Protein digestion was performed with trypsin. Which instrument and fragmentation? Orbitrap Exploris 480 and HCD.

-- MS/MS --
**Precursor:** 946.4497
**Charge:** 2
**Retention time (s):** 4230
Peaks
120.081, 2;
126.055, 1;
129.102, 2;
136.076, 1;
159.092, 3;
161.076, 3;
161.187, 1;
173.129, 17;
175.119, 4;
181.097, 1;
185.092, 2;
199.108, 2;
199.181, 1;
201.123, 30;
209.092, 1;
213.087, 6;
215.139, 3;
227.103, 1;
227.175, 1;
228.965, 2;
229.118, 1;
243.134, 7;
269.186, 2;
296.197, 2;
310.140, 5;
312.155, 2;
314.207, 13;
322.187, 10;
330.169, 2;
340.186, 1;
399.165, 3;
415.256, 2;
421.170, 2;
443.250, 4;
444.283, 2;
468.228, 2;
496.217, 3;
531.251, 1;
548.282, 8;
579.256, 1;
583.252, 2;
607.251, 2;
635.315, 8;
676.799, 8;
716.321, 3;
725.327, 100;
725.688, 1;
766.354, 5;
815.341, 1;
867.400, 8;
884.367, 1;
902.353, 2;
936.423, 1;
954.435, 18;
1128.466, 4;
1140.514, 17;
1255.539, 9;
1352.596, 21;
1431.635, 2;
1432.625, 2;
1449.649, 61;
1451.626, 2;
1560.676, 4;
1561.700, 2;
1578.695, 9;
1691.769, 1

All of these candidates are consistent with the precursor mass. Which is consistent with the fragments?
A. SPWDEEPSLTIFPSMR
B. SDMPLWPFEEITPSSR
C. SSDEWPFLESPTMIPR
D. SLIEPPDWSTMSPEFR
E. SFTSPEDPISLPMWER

D, sequence SLIEPPDWSTMSPEFR. Looking at matched b and y ions, we get 2 for A, 1 for B, 1 for C, 18 for D and 1 for E.

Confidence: 99%
Marked peaks: [(725.327, "y12(2+)"), (1449.649, "y12"), (201.123, "b2"), (1352.596, "y11"), (954.435, "y8"), (173.129, "a2"), (1140.514, "y9"), (314.207, "b3"), (322.187, "y2"), (1578.695, "y13"), (1255.539, "y10"), (867.400, "y7"), (676.799, "y11(2+)"), (635.315, "y5"), (548.282, "y4"), (243.134, "internal IE"), (213.087, "internal PD"), (766.354, "y6"), (310.140, "internal PPD"), (175.119, "y1"), (443.250, "b4"), (1560.676, "y13-H2O"), (716.321, "y12-H2O(2+)"), (159.092, "imm W"), (496.217, "internal PPDW"), (399.165, "internal PDW"), (215.139, "internal IE-CO"), (1432.625, "y12-NH3"), (120.081, "imm F"), (1431.635, "y12-H2O"), (185.092, "internal SP"), (296.197, "b3-H2O"), (199.108, "internal EP-CO"), (415.256, "a4"), (583.252, "internal PPDWS"), (531.251, "y4-NH3"), (199.181, "internal LI-CO"), (1691.769, "y14"), (227.103, "internal EP"), (209.092, "internal EP-H2O"), (340.186, "internal IEP"), (227.175, "internal LI"), (936.423, "y8-H2O")]